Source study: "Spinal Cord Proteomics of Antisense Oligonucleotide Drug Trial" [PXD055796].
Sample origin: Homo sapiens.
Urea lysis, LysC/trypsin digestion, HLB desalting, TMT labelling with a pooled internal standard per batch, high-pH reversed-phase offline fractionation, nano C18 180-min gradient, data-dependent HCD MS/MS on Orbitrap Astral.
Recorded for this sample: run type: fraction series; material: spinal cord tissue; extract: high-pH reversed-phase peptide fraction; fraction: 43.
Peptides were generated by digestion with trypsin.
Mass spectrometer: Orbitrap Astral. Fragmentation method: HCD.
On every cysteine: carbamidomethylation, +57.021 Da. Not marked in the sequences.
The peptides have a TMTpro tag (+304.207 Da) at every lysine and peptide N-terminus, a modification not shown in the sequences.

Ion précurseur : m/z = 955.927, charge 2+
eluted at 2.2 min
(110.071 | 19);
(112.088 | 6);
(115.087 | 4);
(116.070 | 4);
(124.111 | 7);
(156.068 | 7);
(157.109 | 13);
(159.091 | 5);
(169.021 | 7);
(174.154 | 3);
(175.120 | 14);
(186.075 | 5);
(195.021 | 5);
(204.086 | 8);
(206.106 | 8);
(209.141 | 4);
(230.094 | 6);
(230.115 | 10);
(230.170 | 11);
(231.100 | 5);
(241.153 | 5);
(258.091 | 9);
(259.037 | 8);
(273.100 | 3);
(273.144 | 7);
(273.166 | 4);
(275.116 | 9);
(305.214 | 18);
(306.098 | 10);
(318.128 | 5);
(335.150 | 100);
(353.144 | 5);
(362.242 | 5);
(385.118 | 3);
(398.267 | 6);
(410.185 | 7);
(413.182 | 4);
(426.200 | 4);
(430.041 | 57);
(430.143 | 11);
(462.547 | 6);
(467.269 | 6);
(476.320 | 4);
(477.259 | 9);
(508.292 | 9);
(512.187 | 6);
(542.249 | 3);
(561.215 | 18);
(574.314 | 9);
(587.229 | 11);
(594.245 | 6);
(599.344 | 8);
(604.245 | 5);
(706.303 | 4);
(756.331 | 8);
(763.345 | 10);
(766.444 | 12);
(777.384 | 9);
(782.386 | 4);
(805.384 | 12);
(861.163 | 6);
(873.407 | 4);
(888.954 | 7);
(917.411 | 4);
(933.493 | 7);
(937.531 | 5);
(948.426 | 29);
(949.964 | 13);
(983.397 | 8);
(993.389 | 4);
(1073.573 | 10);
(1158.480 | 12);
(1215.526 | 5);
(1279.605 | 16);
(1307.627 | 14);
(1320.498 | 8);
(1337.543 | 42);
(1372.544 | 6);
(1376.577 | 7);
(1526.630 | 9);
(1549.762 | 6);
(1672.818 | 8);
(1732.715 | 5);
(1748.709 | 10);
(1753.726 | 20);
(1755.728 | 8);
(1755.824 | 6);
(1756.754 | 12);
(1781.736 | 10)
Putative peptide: GPDCAIQTCPGDCR
Probability: 0.99
Matched intensity: 33%; Bond coverage: 7 of 13; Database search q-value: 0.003; Species: Homo sapiens; Order not shown by the fragments: P2-D3, C4-A5, Q7-C9, P10-D12
Identified fragments: 112.088 (imm. R-17), 157.109 (y1-18), 175.120 (y1), 305.214 (intact tag), 318.128 (y2-17), 335.150 (y2), 362.242 (b1), 574.314 (b3), 587.229 (y5-17), 604.245 (y5), 777.384 (a5), 805.384 (b5), 993.389 (y8), 1279.605 (a9), 1307.627 (b9), 1320.498 (y11-17), 1337.543 (y11)